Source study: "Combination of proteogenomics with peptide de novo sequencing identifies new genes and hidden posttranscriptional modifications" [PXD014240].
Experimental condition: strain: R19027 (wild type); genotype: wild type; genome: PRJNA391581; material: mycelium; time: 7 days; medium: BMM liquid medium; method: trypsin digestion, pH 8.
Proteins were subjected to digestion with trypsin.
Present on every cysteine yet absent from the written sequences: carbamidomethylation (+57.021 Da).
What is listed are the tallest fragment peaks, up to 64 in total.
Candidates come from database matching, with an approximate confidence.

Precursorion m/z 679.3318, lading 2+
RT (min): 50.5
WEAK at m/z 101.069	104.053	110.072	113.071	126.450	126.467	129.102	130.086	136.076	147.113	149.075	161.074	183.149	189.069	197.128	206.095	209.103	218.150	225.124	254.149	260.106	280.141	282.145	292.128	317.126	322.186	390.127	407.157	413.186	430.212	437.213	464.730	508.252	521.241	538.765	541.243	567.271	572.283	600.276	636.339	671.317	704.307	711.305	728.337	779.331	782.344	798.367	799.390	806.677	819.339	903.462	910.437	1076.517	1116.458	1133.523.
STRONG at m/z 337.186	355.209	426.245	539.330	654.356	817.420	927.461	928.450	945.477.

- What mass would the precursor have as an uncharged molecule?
  It is 1356.649 Da, since (m/z − 1.00728) × 2 gives that value.

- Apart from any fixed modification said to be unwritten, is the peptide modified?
  Yes, the peptide has cyclisation to pyroglutamate on the N-terminus.

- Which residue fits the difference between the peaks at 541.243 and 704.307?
  Peak-to-peak difference 163.064; matches tyrosine (Y), residue mass 163.063.

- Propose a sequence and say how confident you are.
  [-17.0265]-QIGMQYDLAHAK
Certainty: 99%

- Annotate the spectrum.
  147.113 is y_1+ +K, 218.150 is y_2+ +A, 355.209 is y_3+ +H, 426.245 is y_4+ +A, 539.330 is y_5+ +L, 654.356 is y_6+ +D, 817.420 is y_7+ +Y, 945.477 is y_8+ +Q, 1076.517 is y_9+ +M, 538.765 is y_9++, 567.271 is y_10++ +G, 225.124 is b_2+ +[-17.0265]-QI, 282.145 is b_3+ +G, 413.186 is b_4+ +M, 541.243 is b_5+ +Q, 704.307 is b_6+ +Y, 819.339 is b_7+ +D, 129.102 is y_1-H2O+, 130.086 is y_1-NH3+, 927.461 is y_8-H2O+, 928.450 is y_8-NH3+, 464.730 is y_8-NH3++, 197.128 is a_2+, 254.149 is a_3+, 161.074 is GM-CO internal, 189.069 is GM internal, 209.103 is AH internal, 260.106 is MQ internal, 280.141 is AHA internal, 292.128 is QY internal, 317.126 is GMQ internal, 322.186 is LAH internal, 407.157 is QYD internal, 430.212 is IGMQ internal, 437.213 is DLAH internal, 104.053 is Imm-M, 110.072 is Imm-H, 136.076 is Imm-Y

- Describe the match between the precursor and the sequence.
  The error is -0.4 ppm relative to the theoretical m/z of 679.3321.

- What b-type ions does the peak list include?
  b2, b3, b4, b5, b6 and b7.

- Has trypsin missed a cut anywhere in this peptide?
  Missed cleavages: none.